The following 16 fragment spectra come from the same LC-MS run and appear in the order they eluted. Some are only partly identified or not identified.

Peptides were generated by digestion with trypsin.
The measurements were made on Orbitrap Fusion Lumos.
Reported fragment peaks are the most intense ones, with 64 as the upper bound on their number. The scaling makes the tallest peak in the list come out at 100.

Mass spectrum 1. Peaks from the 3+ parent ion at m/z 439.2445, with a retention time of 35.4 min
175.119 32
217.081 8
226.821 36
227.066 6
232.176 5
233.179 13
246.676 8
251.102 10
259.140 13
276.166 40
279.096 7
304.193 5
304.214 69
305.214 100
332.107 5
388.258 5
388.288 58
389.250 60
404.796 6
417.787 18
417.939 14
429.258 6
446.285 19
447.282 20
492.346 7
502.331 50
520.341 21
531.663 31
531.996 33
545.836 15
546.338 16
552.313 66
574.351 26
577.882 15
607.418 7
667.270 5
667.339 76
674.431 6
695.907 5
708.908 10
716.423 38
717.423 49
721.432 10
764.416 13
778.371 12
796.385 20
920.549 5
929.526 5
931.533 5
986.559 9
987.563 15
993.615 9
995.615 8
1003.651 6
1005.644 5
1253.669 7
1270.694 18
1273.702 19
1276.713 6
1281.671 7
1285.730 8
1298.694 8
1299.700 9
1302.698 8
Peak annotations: 175.119: y1 | 276.166: y2 | 389.250: y3 | 552.313: y4 | 667.339: y5 | 796.385: y6 | 520.341: b2 | 764.416: b4 | 259.140: y2-NH3 | 778.371: y6-H2O | 502.331: b2-H2O | 492.346: a2 | 332.107: SED internal | 305.214: cleaved tag
Peptide candidates:
* K(tmtpro)SEDYLTR: high, 95%
Precursor error: +0.9 ppm | Matched intensity: 41% | Protein match: Small ribosomal subunit protein uS9 (rpsI, Q6MQH4) | Measured neutral mass: 1314.712 Da

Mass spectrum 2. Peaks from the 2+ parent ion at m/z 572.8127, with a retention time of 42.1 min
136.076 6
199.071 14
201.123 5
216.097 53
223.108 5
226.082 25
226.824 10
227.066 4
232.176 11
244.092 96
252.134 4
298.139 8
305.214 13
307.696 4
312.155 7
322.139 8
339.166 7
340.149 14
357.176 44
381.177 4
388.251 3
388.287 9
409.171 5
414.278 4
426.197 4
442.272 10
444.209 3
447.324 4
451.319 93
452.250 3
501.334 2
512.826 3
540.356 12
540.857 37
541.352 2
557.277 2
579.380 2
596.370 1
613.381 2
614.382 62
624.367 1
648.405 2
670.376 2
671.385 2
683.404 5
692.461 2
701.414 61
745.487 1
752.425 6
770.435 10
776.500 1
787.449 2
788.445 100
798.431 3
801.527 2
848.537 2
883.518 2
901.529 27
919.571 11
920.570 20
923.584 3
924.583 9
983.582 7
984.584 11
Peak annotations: 451.319: y1 | 614.382: y2 | 701.414: y3 | 788.445: y4 | 901.529: y5 | 244.092: b2 | 357.176: b3 | 444.209: b4 | 596.370: y2-H2O | 683.404: y3-H2O | 770.435: y4-H2O | 883.518: y5-H2O | 226.082: b2-H2O | 227.066: b2-NH3 | 339.166: b3-H2O | 340.149: b3-NH3 | 426.197: b4-H2O | 216.097: a2 | 201.123: LS internal | 136.076: Imm-Y | 305.214: cleaved tag
Peptide candidates:
* NELSSYK(tmtpro): very high, 99%
Precursor error: +1.1 ppm | Matched intensity: 71% | Measured neutral mass: 1143.611 Da

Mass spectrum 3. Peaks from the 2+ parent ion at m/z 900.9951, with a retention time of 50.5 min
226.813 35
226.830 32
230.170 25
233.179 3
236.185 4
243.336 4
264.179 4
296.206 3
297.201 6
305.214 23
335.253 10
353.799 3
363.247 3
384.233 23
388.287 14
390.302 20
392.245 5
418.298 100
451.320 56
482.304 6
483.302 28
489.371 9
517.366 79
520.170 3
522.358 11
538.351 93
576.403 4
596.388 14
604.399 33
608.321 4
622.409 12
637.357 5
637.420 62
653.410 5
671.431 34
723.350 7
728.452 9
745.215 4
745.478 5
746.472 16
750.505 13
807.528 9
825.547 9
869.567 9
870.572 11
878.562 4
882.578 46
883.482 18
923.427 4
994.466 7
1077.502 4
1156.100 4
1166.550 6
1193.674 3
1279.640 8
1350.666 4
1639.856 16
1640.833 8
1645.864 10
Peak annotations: 451.320: y1 | 522.358: y2 | 807.528: y5 | 878.562: y6 | 1193.674: y9 | 392.245: b1 | 608.321: b3 | 723.350: b4 | 923.427: b6 | 994.466: b7 | 1166.550: b9 | 1279.640: b10 | 1350.666: b11 | 1077.502: b8-H2O | 305.214: cleaved tag
Peptide candidates:
* (tmtpro)-STDDEAATAIAK(tmtpro): high, 90%
Precursor error: -0.3 ppm | Matched intensity: 15% | Protein match: Putative RNA-binding protein (rbpA, Q6MN64) | Measured neutral mass: 1799.976 Da

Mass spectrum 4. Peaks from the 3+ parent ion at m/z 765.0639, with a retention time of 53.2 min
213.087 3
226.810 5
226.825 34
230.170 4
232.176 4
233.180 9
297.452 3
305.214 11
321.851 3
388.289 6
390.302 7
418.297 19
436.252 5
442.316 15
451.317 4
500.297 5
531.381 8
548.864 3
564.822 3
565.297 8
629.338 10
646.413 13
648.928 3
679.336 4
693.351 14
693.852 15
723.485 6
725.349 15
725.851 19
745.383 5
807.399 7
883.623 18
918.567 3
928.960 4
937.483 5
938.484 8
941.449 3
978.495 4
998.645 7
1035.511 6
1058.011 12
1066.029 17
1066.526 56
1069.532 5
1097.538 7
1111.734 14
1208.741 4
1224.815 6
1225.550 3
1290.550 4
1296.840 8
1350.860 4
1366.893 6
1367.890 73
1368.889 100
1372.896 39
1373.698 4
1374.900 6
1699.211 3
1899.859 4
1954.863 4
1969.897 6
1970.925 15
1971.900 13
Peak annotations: 500.297: y5++ | 564.822: y6++ | 629.338: y7++ | 928.960: y12++ | 436.252: b1 | 565.297: b2 | 679.336: b3 | 807.399: b4 | 1035.511: b6 | 305.214: cleaved tag
Peptide candidates:
* (tmtpro)-MENQIDEETK(tmtpro)QYR via the M+1 peak: high, 85%
* another sequence or form: very low, 15%
Matched intensity: 8% | Protein match: Ribosomal protein uS12 methylthiotransferase RimO (rimO, Q6MGT1) | Measured neutral mass: 2292.170 Da (M+1 peak)

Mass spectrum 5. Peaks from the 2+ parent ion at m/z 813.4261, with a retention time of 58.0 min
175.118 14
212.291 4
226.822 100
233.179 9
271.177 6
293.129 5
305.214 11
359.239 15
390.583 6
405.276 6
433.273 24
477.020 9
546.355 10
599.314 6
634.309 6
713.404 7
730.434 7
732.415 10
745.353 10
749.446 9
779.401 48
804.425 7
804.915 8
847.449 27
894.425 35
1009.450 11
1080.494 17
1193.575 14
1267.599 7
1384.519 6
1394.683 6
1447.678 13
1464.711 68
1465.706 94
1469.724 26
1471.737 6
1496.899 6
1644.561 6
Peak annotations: 175.118: y1 | 359.239: y3 | 779.401: y6 | 894.425: y7 | 1009.450: y8 | 1080.494: y9 | 1193.575: y10 | 433.273: b1 | 546.355: b2 | 732.415: b4 | 847.449: b5 | 1267.599: b8 | 271.177: y2-NH3 | 599.314: y5-NH3 | 405.276: a1 | 804.425: precursor-H2O++ | 804.915: precursor-NH3++ | 305.214: cleaved tag
Peptide candidates:
* (tmtpro)-QIADDYQQ(deam)ALR: high, 90%
* (tmtpro)-QIADDYQ(deam)QALR: very low, 10%
The site of the modification is ambiguous.
Precursor error: -0.3 ppm | Matched intensity: 41% | Measured neutral mass: 1624.838 Da

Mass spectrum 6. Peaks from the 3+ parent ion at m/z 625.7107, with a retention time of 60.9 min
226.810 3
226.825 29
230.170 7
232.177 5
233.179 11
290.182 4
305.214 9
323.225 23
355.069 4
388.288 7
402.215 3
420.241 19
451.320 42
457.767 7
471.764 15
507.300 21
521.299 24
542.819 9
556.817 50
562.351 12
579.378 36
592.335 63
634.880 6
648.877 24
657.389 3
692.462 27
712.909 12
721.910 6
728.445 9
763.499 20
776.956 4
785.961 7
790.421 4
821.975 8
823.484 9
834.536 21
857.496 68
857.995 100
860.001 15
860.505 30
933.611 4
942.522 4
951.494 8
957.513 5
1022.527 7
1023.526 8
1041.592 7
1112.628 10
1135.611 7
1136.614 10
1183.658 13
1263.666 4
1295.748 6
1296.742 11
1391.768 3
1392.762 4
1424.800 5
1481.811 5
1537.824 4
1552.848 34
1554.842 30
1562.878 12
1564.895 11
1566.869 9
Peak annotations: 451.320: y1 | 692.462: y4 | 763.499: y5 | 834.536: y6 | 933.611: y7 | 942.522: b6 | 1041.592: b7 | 1112.628: b8 | 1183.658: b9 | 1424.800: b12 | 305.214: cleaved tag
Peptide candidates:
* (tmtpro)-LNE(-h2o)GLEVAAAGLK(tmtpro): very low, 20%
* (tmtpro)-LNEGLE(-h2o)VAAAGLK(tmtpro): very low, 20%
* another sequence or form: low, 60%
The site of the modification is ambiguous.
Measured neutral mass: 1874.110 Da

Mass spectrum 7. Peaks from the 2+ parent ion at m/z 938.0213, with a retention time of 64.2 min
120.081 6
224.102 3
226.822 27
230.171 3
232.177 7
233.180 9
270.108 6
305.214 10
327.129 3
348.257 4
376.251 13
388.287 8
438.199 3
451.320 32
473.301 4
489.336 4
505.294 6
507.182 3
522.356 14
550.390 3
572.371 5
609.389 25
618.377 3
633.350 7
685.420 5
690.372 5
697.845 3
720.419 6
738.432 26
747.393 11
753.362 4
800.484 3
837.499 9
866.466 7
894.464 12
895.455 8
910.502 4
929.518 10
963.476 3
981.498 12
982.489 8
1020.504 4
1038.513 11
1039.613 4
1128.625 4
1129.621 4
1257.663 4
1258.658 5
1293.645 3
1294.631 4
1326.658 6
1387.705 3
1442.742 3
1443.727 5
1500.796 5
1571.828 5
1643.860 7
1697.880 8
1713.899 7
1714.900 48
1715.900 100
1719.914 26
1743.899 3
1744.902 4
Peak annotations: 451.320: y1 | 550.390: y2 | 800.484: y4 | 929.518: y5 | 1128.625: y8 | 1257.663: y9 | 376.251: b1 | 489.336: b2 | 618.377: b3 | 348.257: a1 | 305.214: cleaved tag | 1129.621: y8 iso1 | 1258.658: y9 iso1
Peptide candidates:
* (tmtpro)-ALEEAGAEVEVK(tmtpro) with a sodium ion in place of a proton (+21.982 Da) (unlocalised): low, 40%
* another sequence or form: low, 60%
Measured neutral mass: 1874.028 Da

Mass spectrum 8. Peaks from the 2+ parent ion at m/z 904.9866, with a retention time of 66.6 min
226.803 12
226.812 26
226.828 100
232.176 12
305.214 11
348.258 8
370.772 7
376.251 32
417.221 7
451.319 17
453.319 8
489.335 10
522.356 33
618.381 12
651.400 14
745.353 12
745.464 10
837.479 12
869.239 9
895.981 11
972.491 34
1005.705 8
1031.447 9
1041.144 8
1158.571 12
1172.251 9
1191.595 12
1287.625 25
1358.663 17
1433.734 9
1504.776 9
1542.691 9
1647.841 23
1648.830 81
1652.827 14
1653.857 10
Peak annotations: 451.319: y1 | 522.356: y2 | 651.400: y3 | 837.479: y4 | 1191.595: y8 | 1433.734: y10 | 376.251: b1 | 489.335: b2 | 618.381: b3 | 972.491: b7 | 1158.571: b8 | 1287.625: b9 | 1358.663: b10 | 348.258: a1 | 895.981: precursor-H2O++ | 305.214: cleaved tag
Peptide candidates:
* (tmtpro)-ALEGD(-h2o)AEWEAK(tmtpro): low, 60%
* (tmtpro)-ALEGDAE(-h2o)WEAK(tmtpro): very low, 30%
* another sequence or form: very low, 10%
The site of the modification is ambiguous.
Measured neutral mass: 1807.959 Da

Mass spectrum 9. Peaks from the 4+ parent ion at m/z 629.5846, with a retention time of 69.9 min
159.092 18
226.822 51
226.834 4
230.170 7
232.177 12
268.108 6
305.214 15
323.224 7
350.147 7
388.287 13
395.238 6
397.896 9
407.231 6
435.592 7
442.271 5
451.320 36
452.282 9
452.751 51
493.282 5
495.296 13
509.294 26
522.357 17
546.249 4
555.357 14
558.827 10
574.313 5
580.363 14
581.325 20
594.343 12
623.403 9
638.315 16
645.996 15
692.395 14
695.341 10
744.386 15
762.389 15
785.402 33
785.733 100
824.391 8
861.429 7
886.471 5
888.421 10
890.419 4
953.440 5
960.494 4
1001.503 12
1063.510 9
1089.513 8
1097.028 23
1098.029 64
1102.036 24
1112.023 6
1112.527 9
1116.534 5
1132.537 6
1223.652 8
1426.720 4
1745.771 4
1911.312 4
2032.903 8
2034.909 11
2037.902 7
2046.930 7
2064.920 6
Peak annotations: 451.320: y1 | 580.363: y2 | 692.395: y6++ | 886.471: y9++ | 452.282: b1 | 581.325: b2 | 744.386: b3 | 1001.503: b5 | 1132.537: b6 | 645.996: b10+++ | 159.092: Imm-W | 305.214: cleaved tag
Peptide candidates:
* (tmtpro)-FEYWAMPHK(tmtpro)DEK(tmtpro) + a sodium ion in place of a proton (+21.982 Da) (site open): high, 90%
Measured neutral mass: 2514.309 Da

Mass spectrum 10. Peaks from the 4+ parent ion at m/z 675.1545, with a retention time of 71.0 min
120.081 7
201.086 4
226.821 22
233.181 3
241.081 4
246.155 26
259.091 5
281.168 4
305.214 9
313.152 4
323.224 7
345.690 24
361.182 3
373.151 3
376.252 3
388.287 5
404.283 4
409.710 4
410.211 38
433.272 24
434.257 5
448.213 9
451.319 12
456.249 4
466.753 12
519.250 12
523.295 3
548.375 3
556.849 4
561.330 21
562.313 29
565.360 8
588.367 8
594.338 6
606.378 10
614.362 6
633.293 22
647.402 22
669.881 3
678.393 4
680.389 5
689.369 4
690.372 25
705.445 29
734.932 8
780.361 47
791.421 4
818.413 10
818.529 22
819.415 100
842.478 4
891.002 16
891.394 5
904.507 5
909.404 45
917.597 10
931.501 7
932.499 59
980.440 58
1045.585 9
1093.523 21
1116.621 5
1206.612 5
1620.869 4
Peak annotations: 451.319: y1 | 565.360: y2 | 680.389: y3 | 556.849: y4++ | 614.362: y5++ | 678.393: y6++ | 734.932: y7++ | 842.478: y9++ | 891.002: y10++ | 594.338: y10+++ | 404.283: b1 | 606.378: b3 | 705.445: b4 | 818.529: b5 | 917.597: b6 | 669.881: y6-NH3++ | 588.367: b3-H2O | 305.214: cleaved tag
Peptide candidates:
* (tmtpro)-VTTVLVPSQLQDK(tmtpro)N(deam)NK(tmtpro): high, 95%
Precursor error: -0.2 ppm | Matched intensity: 19% | Measured neutral mass: 2696.589 Da

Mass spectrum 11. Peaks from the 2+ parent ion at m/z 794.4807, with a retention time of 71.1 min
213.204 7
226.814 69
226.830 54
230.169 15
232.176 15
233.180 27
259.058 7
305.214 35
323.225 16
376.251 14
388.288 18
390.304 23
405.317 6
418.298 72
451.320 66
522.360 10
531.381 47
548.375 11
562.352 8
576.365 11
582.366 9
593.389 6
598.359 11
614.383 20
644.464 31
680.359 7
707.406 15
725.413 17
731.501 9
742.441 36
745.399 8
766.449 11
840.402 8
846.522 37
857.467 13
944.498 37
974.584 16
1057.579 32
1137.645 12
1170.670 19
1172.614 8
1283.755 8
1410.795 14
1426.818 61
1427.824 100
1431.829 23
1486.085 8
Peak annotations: 451.320: y1 | 614.383: y2 | 742.441: y3 | 857.467: y4 | 944.498: y5 | 1057.579: y6 | 1170.670: y7 | 418.298: b1 | 531.381: b2 | 644.464: b3 | 731.501: b4 | 846.522: b5 | 974.584: b6 | 1137.645: b7 | 725.413: y3-NH3 | 390.304: a1 | 305.214: cleaved tag
Peptide candidates:
* (tmtpro)-LILSN(deam)QYK(tmtpro): very high, 99%
Precursor error: -3.8 ppm | Matched intensity: 47% | Measured neutral mass: 1586.947 Da

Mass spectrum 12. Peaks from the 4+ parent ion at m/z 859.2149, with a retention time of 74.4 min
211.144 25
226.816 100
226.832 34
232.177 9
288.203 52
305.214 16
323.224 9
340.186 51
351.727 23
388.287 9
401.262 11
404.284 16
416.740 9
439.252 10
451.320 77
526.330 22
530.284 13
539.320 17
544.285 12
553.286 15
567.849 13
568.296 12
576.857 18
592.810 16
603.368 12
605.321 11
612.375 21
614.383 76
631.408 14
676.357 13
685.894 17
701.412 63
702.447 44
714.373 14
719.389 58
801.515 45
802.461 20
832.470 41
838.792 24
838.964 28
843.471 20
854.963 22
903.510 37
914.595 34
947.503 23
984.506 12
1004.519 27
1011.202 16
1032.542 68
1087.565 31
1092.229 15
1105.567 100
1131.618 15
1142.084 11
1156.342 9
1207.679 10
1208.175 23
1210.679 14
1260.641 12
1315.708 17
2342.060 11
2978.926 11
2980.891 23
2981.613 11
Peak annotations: 288.203: y2 | 539.320: y6++ | 1032.542: y15++ | 631.408: b4 | 702.447: b5 | 801.515: b6 | 914.595: b7 | 526.330: b8++ | 576.857: b9++ | 612.375: b10++ | 685.894: b11++ | 1011.202: b23+++ | 567.849: b9-H2O++ | 603.368: b10-H2O++ | 854.963: precursor-NH3++++ | 305.214: cleaved tag
Peptide candidates:
* (tmtpro)-AAAIAVIHTAM(ox)PAGDVW(diox)TIDQNK(tmtpro)DLR: very low, 35%
* another sequence or form: moderate, 65%
Measured neutral mass: 3432.830 Da

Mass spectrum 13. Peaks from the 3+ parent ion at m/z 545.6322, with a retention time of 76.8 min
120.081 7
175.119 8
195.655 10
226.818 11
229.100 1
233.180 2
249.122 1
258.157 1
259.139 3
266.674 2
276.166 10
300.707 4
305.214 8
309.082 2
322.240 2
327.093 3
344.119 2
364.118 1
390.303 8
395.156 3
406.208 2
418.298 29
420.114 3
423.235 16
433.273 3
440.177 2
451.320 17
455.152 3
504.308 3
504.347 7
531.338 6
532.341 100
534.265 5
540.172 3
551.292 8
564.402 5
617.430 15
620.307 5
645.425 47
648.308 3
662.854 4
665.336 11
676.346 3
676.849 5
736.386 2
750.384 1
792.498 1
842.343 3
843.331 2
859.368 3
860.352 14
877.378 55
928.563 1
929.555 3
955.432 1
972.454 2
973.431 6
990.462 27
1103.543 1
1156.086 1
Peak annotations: 175.119: y1 | 276.166: y2 | 423.235: y3 | 551.292: y4 | 665.336: y5 | 877.378: y7 | 990.462: y8 | 1103.543: y9 | 418.298: b1 | 532.341: b2 | 645.425: b3 | 258.157: y2-H2O | 259.139: y2-NH3 | 406.208: y3-NH3 | 534.265: y4-NH3 | 648.308: y5-NH3 | 859.368: y7-H2O | 860.352: y7-NH3 | 972.454: y8-H2O | 973.431: y8-NH3 | 390.303: a1 | 504.347: a2 | 617.430: a3 | 249.122: FT internal | 327.093: D(-h2o)DN internal | 440.177: LD(-h2o)DN internal | 455.152: D(-h2o)DNQ internal | 120.081: Imm-F | 305.214: cleaved tag
Peptide candidates:
* (tmtpro)-INLLD(-h2o)DNQFTR: low, 50%
* (tmtpro)-INLLDD(-h2o)NQFTR: very low, 35%
The site of the modification is ambiguous.
Measured neutral mass: 1633.875 Da

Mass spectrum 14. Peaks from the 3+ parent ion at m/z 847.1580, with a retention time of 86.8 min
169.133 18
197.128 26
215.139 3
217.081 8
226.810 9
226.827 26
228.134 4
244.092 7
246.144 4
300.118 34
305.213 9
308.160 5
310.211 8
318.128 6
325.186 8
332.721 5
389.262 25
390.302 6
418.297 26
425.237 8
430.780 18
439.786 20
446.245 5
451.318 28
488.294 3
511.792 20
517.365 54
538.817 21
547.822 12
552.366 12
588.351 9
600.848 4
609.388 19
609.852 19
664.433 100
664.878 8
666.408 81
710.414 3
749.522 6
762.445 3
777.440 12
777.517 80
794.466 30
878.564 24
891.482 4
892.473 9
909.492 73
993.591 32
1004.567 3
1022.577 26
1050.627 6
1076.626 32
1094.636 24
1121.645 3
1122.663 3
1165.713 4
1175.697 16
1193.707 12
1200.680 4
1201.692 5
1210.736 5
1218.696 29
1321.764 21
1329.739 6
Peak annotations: 451.318: y1 | 552.366: y2 | 609.388: y3 | 666.408: y4 | 794.466: y5 | 909.492: y6 | 1022.577: y7 | 511.792: y7++ | 1121.645: y8 | 1218.696: y9 | 609.852: y9++ | 418.297: b1 | 517.365: b2 | 664.433: b3 | 777.517: b4 | 878.564: b5 | 993.591: b6 | 1094.636: b7 | 1193.707: b8 | 1321.764: b9 | 777.440: y5-NH3 | 891.482: y6-H2O | 892.473: y6-NH3 | 446.245: y6-H2O++ | 1004.567: y7-H2O | 1200.680: y9-H2O | 600.848: y9-H2O++ | 1329.739: y10-NH3 | 664.878: y10-H2O++ | 1076.626: b7-H2O | 1175.697: b8-H2O | 390.302: a1 | 749.522: a4 | 1165.713: a8 | 169.133: PV-CO internal | 197.128: PV internal | 215.139: IT internal | 217.081: TD internal | 228.134: VQ internal | 244.092: N(deam)Q internal | 300.118: TDT-H2O internal | 310.211: PVI internal | 318.128: TDT internal | 325.186: VQP internal | 425.237: PVIN(deam) internal | 305.213: cleaved tag | 1201.692: y9-H2O iso1
Peptide candidates:
* (tmtpro)-LVFITDTVQPVIN(deam)QGGTK(tmtpro): very high, 98%
Precursor error: -1.3 ppm | Matched intensity: 85% | Measured neutral mass: 2538.452 Da

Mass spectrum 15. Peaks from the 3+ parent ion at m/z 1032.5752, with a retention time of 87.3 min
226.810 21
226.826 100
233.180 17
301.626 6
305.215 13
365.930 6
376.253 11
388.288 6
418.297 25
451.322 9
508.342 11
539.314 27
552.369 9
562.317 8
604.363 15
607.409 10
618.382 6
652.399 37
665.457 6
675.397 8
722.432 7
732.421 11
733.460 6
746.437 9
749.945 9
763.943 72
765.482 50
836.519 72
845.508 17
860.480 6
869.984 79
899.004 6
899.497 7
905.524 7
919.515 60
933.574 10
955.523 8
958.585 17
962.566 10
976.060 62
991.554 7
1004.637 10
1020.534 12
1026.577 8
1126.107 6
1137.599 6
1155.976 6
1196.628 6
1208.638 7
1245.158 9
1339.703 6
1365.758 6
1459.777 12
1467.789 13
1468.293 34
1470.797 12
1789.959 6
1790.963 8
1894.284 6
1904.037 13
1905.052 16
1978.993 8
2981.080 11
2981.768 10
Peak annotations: 451.322: y1 | 508.342: y2 | 607.409: y3 | 1137.599: y8 | 1208.638: y9 | 1126.107: y20++ | 1339.703: y24++ | 418.297: b1 | 604.363: b3 | 732.421: b4 | 845.508: b5 | 958.585: b6 | 1245.158: b22++ | 1026.577: precursor-H2O+++ | 305.215: cleaved tag
Peptide candidates:
* (tmtpro)-IADQLIVGGGIANTFIAAQGHDVGK(tmtpro) and a sodium ion in place of a proton (+21.982 Da), position not fixed by the fragments: low, 40%
* another sequence or form: low, 60%
Measured neutral mass: 3094.704 Da

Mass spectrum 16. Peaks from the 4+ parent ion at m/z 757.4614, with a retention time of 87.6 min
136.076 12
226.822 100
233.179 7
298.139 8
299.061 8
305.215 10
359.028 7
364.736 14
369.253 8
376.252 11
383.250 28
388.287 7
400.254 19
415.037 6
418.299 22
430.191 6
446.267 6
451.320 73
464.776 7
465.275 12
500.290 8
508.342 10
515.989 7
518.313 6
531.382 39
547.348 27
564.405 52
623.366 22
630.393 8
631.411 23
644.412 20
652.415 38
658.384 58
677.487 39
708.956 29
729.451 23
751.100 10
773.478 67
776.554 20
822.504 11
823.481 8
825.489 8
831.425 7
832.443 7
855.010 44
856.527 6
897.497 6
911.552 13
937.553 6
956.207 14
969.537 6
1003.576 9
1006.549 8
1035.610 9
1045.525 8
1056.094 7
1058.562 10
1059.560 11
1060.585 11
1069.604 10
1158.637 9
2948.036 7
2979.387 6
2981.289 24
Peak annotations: 451.320: y1 | 564.405: y2 | 677.487: y3 | 776.554: y4 | 418.299: b1 | 547.348: b4++ | 652.415: b6++ | 708.956: b7++ | 773.478: b8++ | 855.010: b9++ | 911.552: b10++ | 1069.604: b13++ | 1003.576: b12-NH3++ | 430.191: LNSN(deam) internal | 136.076: Imm-Y | 305.215: cleaved tag
Peptide candidates:
* (tmtpro)-LNK(tmtpro)EPIIEYLNSN(deam)IVLLK(tmtpro): low, 50%
* (tmtpro)-LNK(tmtpro)EPIIEYLN(deam)SNIVLLK(tmtpro): low, 40%
Measured neutral mass: 3025.816 Da